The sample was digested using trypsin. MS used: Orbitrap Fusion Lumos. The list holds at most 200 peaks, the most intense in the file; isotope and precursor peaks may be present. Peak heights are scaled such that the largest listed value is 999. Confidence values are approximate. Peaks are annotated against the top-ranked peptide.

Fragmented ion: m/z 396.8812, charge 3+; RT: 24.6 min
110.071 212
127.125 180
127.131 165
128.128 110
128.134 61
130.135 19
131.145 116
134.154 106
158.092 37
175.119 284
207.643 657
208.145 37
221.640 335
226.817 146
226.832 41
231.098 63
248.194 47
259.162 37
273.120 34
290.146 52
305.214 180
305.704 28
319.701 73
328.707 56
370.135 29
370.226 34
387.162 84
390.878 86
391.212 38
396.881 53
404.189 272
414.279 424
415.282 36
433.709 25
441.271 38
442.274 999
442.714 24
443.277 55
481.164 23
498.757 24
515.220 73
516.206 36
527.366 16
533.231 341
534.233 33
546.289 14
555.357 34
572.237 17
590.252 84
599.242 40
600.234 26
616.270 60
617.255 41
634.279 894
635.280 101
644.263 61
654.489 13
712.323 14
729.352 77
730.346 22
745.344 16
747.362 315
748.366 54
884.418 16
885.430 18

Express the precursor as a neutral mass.
That works out to 1187.622 Da: (m/z − 1.00728) × 3.

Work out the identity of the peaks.
y1 = 175.119; y2 = 290.146; y3 = 404.189; y4 = 533.231; y5 = 634.279; y6 = 747.362; b1 = 442.274; b1^2+ = 221.640; b2 = 555.357; b3^2+ = 328.707; y1-NH3 = 158.092; y2-NH3 = 273.120; y3-NH3 = 387.162; y4-H2O = 515.220; y4-NH3 = 516.206; y5-H2O = 616.270; y5-NH3 = 617.255; y6-H2O = 729.352; b3-H2O^2+ = 319.701; b6-H2O^2+ = 498.757; a1 = 414.279; a2 = 527.366; precursor-H2O^3+ = 390.878; precursor^3+ = 396.881; int. TE = 231.098; Imm-H = 110.071; tag ion = 305.214; tag reporter = 127.125; tag reporter = 127.131; tag reporter = 128.128; tag reporter = 128.134; tag reporter = 130.135; tag reporter = 131.145; tag reporter = 134.154; precursor-H2O^3+ isotope = 391.212; a1 isotope = 415.282; b1 isotope = 443.277; y4 isotope = 534.233; y5 isotope = 635.280; y6 isotope = 748.366

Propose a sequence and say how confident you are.
1. (tmtpro)-HLTENDR | 99%

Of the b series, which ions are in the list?
b1, b2 and b3.

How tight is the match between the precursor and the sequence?
The deviation from the calculated m/z of 396.8813 is -0.1 ppm.

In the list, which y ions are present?
y1, y2, y3, y4, y5 and y6.

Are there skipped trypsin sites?
No, none.